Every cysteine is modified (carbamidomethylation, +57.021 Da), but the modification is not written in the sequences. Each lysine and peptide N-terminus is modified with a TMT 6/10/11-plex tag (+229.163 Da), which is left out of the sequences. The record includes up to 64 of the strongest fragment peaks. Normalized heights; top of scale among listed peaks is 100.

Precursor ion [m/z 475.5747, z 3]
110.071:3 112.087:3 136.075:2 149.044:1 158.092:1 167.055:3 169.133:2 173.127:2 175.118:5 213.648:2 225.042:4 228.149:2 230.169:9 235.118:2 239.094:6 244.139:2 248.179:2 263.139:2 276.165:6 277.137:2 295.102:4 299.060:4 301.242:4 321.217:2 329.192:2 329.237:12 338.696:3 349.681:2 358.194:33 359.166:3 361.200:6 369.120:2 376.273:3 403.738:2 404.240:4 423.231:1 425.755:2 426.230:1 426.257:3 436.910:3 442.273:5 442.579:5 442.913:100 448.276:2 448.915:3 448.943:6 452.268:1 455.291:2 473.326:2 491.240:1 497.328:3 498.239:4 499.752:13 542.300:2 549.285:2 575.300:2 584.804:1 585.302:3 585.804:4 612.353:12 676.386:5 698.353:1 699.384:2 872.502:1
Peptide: VPADSLRDS[+79.9663]R (0.99)
Mods: phosphorylation on S9 | Elemental formula: C53[13C]4H99N17[15N]O22P | Calculated monoisotopic mass: 1423.7023 Da | Cleavages seen: 6 of 9 | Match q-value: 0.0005 | Species: Danio rerio | Observed mass: 1423.702 Da | Order taken from the database: P2-A3, L6-D8
Matched peaks:
- imm R-NH3, 112.087
- y1-NH3, 158.092
- y1, 175.118
- tag ion, 230.169
- y2-H3PO4, 244.139
- a1, 301.242
- b1, 329.237
- y6-H3PO4++, 358.194
- y3-H3PO4, 359.166
- precursor-H3PO4+++, 442.913
- b3, 497.328
- y9-H3PO4++, 499.752
- b8++, 542.300
- b4, 612.353
- b5, 699.384

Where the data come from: The biological source of the sample is Danio rerio. The sample: material: liver; extract: IMAC phosphopeptide enrichment; tmt mix: wild type and elovl6 knockout livers. Protease for the digest: trypsin. Instrument = Q Exactive Plus; fragmentation = HCD.